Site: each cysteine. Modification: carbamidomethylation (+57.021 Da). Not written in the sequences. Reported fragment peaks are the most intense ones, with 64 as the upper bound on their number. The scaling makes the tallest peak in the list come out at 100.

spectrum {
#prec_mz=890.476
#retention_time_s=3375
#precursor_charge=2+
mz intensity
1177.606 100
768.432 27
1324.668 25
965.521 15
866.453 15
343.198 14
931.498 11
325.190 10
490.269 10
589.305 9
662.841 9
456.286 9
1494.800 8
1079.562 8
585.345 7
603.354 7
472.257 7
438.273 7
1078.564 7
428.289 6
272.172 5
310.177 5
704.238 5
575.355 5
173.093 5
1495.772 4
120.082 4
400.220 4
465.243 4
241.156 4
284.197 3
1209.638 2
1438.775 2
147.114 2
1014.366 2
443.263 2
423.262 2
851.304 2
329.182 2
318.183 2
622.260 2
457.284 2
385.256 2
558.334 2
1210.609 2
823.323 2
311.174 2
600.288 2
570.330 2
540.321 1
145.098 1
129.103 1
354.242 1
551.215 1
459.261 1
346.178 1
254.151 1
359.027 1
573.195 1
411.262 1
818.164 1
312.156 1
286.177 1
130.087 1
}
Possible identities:
- TAIGLFPDVGGGYFLPR (confidence 99%)
Source protein: 3-hydroxyisobutyryl-CoA hydrolase, mitochondrial (HIBCH, Q6NVY1)
Residues: 170-186
Residues whose order the peaks leave open: T1-A2, P7-D8, G10-F14, P16-R17
Fragment ions: {"120.082": "immonium F", "145.098": "a2", "173.093": "b2", "272.172": "y2", "284.197": "int IGL", "286.177": "b3", "312.156": "int PDV", "318.183": "int GLF", "325.190": "b4-H2O", "343.198": "b4", "385.256": "y3", "428.289": "a5", "438.273": "b5-H2O", "456.286": "b5", "575.355": "a6", "585.345": "b6-H2O", "589.305": "y11++", "603.354": "b6", "662.841": "y12++", "866.453": "y8", "965.521": "y9", "1177.606": "y11", "1324.668": "y12"}

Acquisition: Source organism: Homo sapiens. Fragmented by HCD.